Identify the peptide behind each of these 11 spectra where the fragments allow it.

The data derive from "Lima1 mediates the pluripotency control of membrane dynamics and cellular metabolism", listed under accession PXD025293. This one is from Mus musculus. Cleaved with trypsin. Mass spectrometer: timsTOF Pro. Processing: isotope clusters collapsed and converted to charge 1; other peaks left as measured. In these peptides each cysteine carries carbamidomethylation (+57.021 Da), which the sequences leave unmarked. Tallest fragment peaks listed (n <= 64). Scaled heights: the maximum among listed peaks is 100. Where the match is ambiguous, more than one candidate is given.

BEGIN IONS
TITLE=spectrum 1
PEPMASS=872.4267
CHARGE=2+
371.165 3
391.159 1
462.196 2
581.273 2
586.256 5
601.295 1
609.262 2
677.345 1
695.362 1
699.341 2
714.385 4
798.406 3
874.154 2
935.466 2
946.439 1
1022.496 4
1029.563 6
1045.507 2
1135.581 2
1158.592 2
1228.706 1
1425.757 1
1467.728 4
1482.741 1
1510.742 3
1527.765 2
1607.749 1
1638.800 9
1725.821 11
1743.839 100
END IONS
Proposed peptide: FENAFLSHVISQHQS
Assignment confidence: almost certain, 99%
Modified residues: none
Chemical formula: C78H114N22O24
Taxon: Mus musculus
Peptide ends: one end was not made by the enzyme
Order taken from the database: F1-E2, S11-Q12
Fragment annotation: 371.17 -> y3, 391.16 -> b3, 462.20 -> b4, 581.27 -> a5, 586.26 -> y5, 609.26 -> b5, 677.35 -> y12++, 699.34 -> y6, 798.41 -> y7, 935.47 -> y8, 946.44 -> b8, 1022.50 -> y9, 1045.51 -> b9, 1135.58 -> y10, 1158.59 -> b10, 1467.73 -> y13, 1482.74 -> a13, 1510.74 -> b13, 1638.80 -> b14, 1743.84 -> precursor

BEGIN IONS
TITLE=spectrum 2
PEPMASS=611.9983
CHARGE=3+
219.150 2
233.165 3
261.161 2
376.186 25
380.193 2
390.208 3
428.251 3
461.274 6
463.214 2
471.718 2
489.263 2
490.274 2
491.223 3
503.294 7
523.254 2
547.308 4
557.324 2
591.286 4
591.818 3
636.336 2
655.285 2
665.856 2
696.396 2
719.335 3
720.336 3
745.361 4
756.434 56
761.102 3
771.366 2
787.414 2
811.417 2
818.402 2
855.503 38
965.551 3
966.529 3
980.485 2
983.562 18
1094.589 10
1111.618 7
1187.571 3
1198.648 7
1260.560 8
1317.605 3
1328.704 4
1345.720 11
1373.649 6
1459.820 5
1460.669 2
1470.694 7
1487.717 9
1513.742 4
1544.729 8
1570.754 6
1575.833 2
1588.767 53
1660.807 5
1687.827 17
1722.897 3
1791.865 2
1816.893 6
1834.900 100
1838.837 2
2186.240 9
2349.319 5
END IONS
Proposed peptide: LFDIFSQQVAT(-h2o)VIQSR
Assignment confidence: highly likely, 85%
Modified residues: dehydration on T11
Chemical formula: C84H132N22O24
Taxon: Mus musculus
Order taken from the database: L1-F2, A10-V12, Q14-R16
Fragment annotation: 233.17 -> a2, 261.16 -> b2, 376.19 -> b3, 390.21 -> y3, 428.25 -> y8++, 461.27 -> a4, 463.21 -> internal DIFS, 489.26 -> b4, 491.22 -> internal FSQQ, 503.29 -> y4, 523.25 -> internal FDIF, 547.31 -> y10-H2O++, 636.34 -> b5, 756.43 -> y7, 787.41 -> y14++, 855.50 -> y8, 965.55 -> y9-H2O, 966.53 -> y9-NH3, 983.56 -> y9, 1094.59 -> y10-NH3, 1111.62 -> y10, 1198.65 -> y11, 1328.70 -> y12-NH3, 1345.72 -> y12

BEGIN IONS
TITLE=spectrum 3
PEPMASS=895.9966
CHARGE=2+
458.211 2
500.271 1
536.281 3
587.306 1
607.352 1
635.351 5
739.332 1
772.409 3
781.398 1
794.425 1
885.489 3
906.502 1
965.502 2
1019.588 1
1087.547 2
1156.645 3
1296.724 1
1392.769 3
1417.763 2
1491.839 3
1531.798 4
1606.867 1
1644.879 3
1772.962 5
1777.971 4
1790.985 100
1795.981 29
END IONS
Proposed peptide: LADVHVHILGSFQNIK
Assignment confidence: almost certain, 99%
Modified residues: none
Chemical formula: C82H131N23O22
Taxon: Mus musculus
Peptide ends: one end was not made by the enzyme
Order taken from the database: L1-A2, L9-Q13
Fragment annotation: 536.28 -> b5, 607.35 -> a6, 635.35 -> b6, 772.41 -> b7, 885.49 -> b8, 906.50 -> y8, 1019.59 -> y9, 1156.65 -> y10, 1392.77 -> y12, 1417.76 -> b13, 1491.84 -> y13, 1531.80 -> b14, 1606.87 -> y14, 1644.88 -> b15, 1790.99 -> precursor

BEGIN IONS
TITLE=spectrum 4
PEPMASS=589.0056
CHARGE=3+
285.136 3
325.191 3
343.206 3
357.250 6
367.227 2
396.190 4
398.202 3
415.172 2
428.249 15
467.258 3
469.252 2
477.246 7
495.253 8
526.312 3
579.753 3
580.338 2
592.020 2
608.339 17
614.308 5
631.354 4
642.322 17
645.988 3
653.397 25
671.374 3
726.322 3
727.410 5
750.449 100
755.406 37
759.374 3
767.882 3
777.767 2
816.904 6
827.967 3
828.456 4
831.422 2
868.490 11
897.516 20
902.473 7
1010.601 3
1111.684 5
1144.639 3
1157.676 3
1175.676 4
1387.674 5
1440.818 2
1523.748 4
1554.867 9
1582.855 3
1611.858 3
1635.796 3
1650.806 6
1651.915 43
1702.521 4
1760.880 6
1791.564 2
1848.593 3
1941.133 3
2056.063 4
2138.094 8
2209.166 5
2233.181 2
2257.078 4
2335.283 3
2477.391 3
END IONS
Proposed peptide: not identified

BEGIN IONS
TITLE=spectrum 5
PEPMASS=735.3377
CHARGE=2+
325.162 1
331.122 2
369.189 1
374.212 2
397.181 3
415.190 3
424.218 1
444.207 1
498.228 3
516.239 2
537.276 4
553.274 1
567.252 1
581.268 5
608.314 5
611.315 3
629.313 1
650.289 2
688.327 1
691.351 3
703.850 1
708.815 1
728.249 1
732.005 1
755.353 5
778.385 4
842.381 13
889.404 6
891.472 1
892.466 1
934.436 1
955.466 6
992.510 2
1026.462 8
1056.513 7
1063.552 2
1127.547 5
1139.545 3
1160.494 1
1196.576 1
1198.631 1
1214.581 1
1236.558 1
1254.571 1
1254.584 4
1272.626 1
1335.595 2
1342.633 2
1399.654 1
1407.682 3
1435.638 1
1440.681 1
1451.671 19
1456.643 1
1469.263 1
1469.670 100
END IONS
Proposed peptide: SQDIHSNTYNYK
Assignment confidence: highly likely, 90%
Modified residues: none
Chemical formula: C63H92N18O23
Taxon: Mus musculus
Peptide ends: one end was not made by the enzyme
Order taken from the database: S1-Q2, S6-N7, T8-Y9, Y11-K12
Fragment annotation: 331.12 -> b3, 424.22 -> y3, 444.21 -> b4, 553.27 -> a5, 581.27 -> b5, 650.29 -> b6-H2O, 688.33 -> y5, 889.40 -> y7, 1026.46 -> y8, 1139.55 -> y9, 1160.49 -> b10, 1236.56 -> y10-H2O, 1254.57 -> y10, 1469.67 -> precursor

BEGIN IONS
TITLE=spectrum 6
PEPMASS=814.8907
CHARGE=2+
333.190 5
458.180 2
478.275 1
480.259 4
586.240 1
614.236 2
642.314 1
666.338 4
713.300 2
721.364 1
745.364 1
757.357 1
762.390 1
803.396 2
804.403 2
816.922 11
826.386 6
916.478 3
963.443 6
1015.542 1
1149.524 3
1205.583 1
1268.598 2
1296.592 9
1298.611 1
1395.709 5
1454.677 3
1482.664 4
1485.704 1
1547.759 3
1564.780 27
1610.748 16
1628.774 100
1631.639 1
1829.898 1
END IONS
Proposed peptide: SM(ox)NHQVIHWFWK
Assignment confidence: almost certain, 99%
Modified residues: oxidation on M2
Chemical formula: C77H105N21O17S
Taxon: Mus musculus
Peptide ends: one end was not made by the enzyme
Order taken from the database: S1-Q5
Fragment annotation: 333.19 -> y2, 478.28 -> internal HQVI, 480.26 -> y3, 586.24 -> a5, 614.24 -> b5, 666.34 -> y4, 713.30 -> b6, 762.39 -> b7-CH4SO, 803.40 -> y5, 826.39 -> b7, 916.48 -> y6, 963.44 -> b8, 1015.54 -> y7, 1149.52 -> b9, 1268.60 -> a10, 1296.59 -> b10, 1454.68 -> a11, 1482.66 -> b11, 1628.77 -> precursor

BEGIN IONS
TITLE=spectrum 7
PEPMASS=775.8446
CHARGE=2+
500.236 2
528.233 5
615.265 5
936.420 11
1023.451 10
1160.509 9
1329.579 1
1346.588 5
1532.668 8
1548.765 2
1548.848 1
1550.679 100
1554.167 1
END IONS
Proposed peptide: GFWHSPECEFVR
Assignment confidence: highly likely, 90%
Modified residues: only the fixed ones
Chemical formula: C71H95N19O19S
Taxon: Mus musculus
Peptide ends: one end was not made by the enzyme
Order taken from the database: G1-F2, P6-R12
Fragment annotation: 500.24 -> a4, 528.23 -> b4, 615.27 -> b5, 936.42 -> y7, 1023.45 -> y8, 1160.51 -> y9, 1346.59 -> y10, 1550.68 -> precursor

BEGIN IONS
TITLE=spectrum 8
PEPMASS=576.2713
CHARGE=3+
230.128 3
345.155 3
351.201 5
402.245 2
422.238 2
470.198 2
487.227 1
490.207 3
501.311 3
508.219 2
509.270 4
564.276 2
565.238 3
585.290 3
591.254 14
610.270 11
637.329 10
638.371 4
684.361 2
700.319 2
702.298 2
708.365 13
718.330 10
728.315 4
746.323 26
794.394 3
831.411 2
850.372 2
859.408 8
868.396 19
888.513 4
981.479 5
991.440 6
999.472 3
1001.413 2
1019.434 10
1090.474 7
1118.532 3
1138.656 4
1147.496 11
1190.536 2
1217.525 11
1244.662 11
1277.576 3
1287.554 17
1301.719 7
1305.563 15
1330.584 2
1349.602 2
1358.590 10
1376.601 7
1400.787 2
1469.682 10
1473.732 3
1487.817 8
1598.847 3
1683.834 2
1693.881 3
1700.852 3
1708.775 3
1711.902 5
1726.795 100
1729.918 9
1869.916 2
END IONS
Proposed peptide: QFS(-h2o)YTHICAGASAFGK
Assignment confidence: more likely than not, 65%
Close rivals: QFSYT(-h2o)HICAGASAFGK - less likely, 10%
The peaks do not settle the modification site.
Fragment annotation (first sequence): 345.16 -> b3, 351.20 -> y3, 422.24 -> y4, 490.21 -> b4-H2O, 508.22 -> b4, 509.27 -> y5, 591.25 -> b5-H2O, 637.33 -> y7, 708.37 -> y8, 718.33 -> a6, 728.32 -> b6-H2O, 746.32 -> b6, 831.41 -> a7, 859.41 -> b7, 868.40 -> y9, 981.48 -> y10, 991.44 -> a8, 1019.43 -> b8, 1090.47 -> b9, 1118.53 -> y11, 1147.50 -> b10, 1277.58 -> a12, 1287.55 -> b12-H2O, 1305.56 -> b12, 1358.59 -> b13-H2O, 1376.60 -> b13, 1726.80 -> precursor

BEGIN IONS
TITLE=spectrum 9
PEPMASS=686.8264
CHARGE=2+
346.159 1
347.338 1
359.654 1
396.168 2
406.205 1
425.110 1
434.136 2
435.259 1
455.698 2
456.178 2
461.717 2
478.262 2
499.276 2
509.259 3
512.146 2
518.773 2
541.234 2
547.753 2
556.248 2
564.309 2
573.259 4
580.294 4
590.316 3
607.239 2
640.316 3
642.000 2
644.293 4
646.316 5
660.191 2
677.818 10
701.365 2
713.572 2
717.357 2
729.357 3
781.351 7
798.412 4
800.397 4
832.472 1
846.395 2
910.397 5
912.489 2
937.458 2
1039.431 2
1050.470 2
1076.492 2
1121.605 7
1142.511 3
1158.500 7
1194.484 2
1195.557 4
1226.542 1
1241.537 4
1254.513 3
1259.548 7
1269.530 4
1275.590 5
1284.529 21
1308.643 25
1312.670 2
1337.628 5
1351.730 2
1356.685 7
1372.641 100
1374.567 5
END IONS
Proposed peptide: ITTFEHAHNM(ox)R
Assignment confidence: almost certain, 99%
Modified residues: oxidation on M10
Chemical formula: C58H89N19O18S
Taxon: Mus musculus
Peptide ends: one end was not made by the enzyme
Order taken from the database: T3-F4, N9-R11
Fragment annotation: 455.70 -> y7++, 509.26 -> y4-CH4SO, 573.26 -> y4, 580.29 -> y5-CH4SO, 644.29 -> y5, 677.82 -> precursor-H2O++, 701.37 -> a6, 717.36 -> y6-CH4SO, 729.36 -> b6, 781.35 -> y6, 800.40 -> b7, 846.40 -> y7-CH4SO, 910.40 -> y7, 937.46 -> b8, 1158.50 -> y9, 1195.56 -> y10-CH4SO, 1241.54 -> y10-H2O, 1259.55 -> y10, 1372.64 -> precursor

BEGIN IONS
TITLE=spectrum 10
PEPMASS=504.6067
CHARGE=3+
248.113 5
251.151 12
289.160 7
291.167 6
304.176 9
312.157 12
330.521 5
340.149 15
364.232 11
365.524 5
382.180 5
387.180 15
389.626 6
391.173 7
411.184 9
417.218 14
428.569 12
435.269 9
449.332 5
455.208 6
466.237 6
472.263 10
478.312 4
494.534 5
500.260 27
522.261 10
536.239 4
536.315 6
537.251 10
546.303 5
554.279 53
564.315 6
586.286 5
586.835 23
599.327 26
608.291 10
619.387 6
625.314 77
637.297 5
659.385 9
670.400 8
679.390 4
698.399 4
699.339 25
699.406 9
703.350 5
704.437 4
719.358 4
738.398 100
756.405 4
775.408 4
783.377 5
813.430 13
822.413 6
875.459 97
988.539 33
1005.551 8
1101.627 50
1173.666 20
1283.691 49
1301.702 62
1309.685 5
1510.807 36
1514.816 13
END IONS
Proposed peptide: (pyro)-EVEALLHLAHQNR
Assignment confidence: more likely than not, 75%
Fragment annotation: 251.15 -> internal LH, 289.16 -> y2, 312.16 -> a3, 340.15 -> b3, 364.23 -> internal LLH, 411.18 -> b4, 417.22 -> y3, 435.27 -> internal ALLH, 537.25 -> y4-NH3, 554.28 -> y4, 586.84 -> y10++, 608.29 -> y5-NH3, 625.31 -> y5, 738.40 -> y6, 756.41 -> b7-H2O, 875.46 -> y7, 988.54 -> y8, 1101.63 -> y9, 1283.69 -> y11-H2O, 1301.70 -> y11

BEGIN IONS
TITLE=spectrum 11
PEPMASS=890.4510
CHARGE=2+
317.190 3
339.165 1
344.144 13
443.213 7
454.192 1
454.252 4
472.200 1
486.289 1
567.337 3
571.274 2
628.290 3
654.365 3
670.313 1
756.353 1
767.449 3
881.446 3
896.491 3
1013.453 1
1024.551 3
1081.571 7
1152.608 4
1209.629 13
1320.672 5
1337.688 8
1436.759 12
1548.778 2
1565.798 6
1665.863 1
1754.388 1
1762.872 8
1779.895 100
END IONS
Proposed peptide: DVEVQGAGQELSLHAAR
Assignment confidence: almost certain, 99%
Modified residues: none
Chemical formula: C74H122N24O27
Taxon: Mus musculus
Peptide ends: one end was not made by the enzyme
Order taken from the database: D1-V2, A15-R17
Fragment annotation: 317.19 -> y3, 344.14 -> b3, 443.21 -> b4, 454.25 -> y4, 567.34 -> y5, 571.27 -> b5, 628.29 -> b6, 654.37 -> y6, 756.35 -> b8, 767.45 -> y7, 881.45 -> precursor-H2O++, 896.49 -> y8, 1013.45 -> b10, 1024.55 -> y9, 1081.57 -> y10, 1152.61 -> y11, 1209.63 -> y12, 1320.67 -> y13-NH3, 1337.69 -> y13, 1436.76 -> y14, 1548.78 -> y15-NH3, 1565.80 -> y15, 1779.90 -> precursor